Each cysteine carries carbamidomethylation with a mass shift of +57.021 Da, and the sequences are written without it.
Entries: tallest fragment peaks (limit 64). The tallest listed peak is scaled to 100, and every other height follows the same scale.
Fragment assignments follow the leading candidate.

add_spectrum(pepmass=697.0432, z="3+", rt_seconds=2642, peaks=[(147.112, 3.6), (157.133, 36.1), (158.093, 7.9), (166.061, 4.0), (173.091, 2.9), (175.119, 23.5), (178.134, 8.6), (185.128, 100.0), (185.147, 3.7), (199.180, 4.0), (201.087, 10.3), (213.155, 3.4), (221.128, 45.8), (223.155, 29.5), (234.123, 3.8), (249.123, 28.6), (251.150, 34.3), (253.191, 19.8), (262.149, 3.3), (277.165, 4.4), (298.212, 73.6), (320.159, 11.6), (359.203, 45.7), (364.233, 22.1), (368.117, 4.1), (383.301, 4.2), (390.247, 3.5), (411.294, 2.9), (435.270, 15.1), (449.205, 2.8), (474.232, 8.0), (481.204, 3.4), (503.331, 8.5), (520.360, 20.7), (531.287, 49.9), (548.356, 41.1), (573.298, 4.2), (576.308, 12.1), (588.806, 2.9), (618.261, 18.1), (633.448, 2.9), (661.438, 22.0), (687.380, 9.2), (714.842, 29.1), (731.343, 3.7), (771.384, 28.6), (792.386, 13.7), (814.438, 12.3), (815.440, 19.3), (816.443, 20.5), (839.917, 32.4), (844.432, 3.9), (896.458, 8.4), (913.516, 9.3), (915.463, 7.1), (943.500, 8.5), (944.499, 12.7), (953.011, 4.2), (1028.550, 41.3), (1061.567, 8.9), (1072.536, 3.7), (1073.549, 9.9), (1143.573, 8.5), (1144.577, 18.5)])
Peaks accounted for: b2 185.128, b3 298.212, y9^2 531.287, b9 1028.550, b5 548.356, a2 157.133, internal LH 251.150, y14^2 839.917, internal LH-28 223.155, y12^2 714.842, y13^2 771.384, y1 175.119, internal LLH 364.233, b6 661.438, a5 520.360, internal ALLH 435.270, y7 792.386, y16-17^2 944.499, b14^2 814.438, y5 576.308, b8 913.516, y9 1061.567, y15^2 896.458, y1-17 158.093, a4 383.301, y16^2 953.011, internal HDD 368.117, internal IHDD 481.204, y2 262.149, y10^2 588.806, b4 411.294, a6 633.448
Possible identities:
1. IALLHIHDDLRSENLSSR, probability 0.99
PTMs: none
Mass error: +0.1 ppm
Precursor neutral mass: 2088.108 Da

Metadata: organism=Microbacterium sp. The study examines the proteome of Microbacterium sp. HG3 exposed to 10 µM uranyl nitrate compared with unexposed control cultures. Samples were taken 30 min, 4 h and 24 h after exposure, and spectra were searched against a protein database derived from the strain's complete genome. Recorded for this sample: strain: HG3. Protease: trypsin. The peptides were measured on Q Exactive HF.